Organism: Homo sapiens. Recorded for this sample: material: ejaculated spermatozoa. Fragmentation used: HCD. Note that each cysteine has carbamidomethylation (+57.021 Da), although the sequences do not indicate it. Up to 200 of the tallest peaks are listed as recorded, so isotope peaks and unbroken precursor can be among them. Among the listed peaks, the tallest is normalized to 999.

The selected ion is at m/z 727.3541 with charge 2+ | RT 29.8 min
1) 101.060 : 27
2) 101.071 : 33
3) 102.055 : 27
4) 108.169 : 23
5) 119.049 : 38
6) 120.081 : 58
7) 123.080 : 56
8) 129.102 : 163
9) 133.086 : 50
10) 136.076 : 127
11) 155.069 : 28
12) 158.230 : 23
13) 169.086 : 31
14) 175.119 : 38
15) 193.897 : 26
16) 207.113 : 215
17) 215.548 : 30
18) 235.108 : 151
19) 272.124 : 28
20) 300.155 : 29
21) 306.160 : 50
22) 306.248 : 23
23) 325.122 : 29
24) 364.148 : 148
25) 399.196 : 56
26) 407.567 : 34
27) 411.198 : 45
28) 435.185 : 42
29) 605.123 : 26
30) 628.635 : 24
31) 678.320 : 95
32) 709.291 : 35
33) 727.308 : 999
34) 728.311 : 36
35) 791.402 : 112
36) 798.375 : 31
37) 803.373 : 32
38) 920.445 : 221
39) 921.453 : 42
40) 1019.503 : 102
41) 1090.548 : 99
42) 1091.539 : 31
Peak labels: y(1) (175.12) | y(2) (306.16) | y(6) (678.32) | y(7) (791.40) | y(8) (920.45) | y(10) (1090.55) | b(2) (235.11) | b(3) (364.15) | b(4) (435.19) | b(10) (1019.50) | a(2) (207.11) | internal AAE (272.12) | internal EAV (300.16) | E immonium (102.06) | Y immonium (136.08) | y(8) iso1 (921.45)
Call: AYEAVELTAAEMR
Match confidence: 0.99
PTMs: none | Molecular formula: C62H100N16O22S | Calculated monoisotopic mass: 1452.6919 Da | Matched intensity: 43% | Bond coverage: 9 of 12 | Protein: A-kinase anchor protein 4 (AKAP4, Q5JQC9) | Position in protein: 275-287 | Order not fixed by the main ion series: A1-Y2, T8-A10